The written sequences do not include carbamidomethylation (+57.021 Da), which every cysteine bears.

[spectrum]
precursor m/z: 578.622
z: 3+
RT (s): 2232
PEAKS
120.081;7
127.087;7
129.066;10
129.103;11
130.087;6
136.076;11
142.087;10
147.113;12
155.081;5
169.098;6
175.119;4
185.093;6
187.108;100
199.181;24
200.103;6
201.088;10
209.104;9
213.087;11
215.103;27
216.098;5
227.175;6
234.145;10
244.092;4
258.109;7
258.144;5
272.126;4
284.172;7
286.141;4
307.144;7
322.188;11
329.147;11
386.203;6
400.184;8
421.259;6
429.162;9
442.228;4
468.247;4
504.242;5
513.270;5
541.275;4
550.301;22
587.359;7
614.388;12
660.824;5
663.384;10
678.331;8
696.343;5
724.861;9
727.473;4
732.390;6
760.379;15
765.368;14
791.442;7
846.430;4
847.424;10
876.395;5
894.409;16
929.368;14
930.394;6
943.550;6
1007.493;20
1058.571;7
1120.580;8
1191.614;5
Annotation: {"129.07": "int AG", "129.10": "y1-18", "130.09": "y1-17", "147.11": "y1", "187.11": "a2", "199.18": "int LL-28", "200.10": "int AGA", "201.09": "int AE", "215.10": "b2", "227.18": "int LL", "258.11": "int QE", "258.14": "a3", "272.13": "int AEA", "284.17": "y2", "286.14": "b3", "329.15": "int AGAE", "541.28": "y4", "660.82": "y11(2+)", "678.33": "y5", "696.34": "y12(2+)", "724.86": "y13(2+)", "760.38": "y14(2+)", "765.37": "y6", "876.40": "y7-18", "894.41": "y7", "1007.49": "y8", "1120.58": "y9", "1191.61": "y10"}
First choice: DVAGAEALLESHQEHK, near certain, 99%
PTMs: none
Formula: C73H116N22O27
Matched intensity: 57%
Backbone bonds with an ion: 13 of 15
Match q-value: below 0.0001
Precursor neutral mass: 1732.844 Da
Stretches of unproven order: D1-V2, Q13-E14

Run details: Proteins were proteolysed with trypsin. Fragmentation was done with HCD.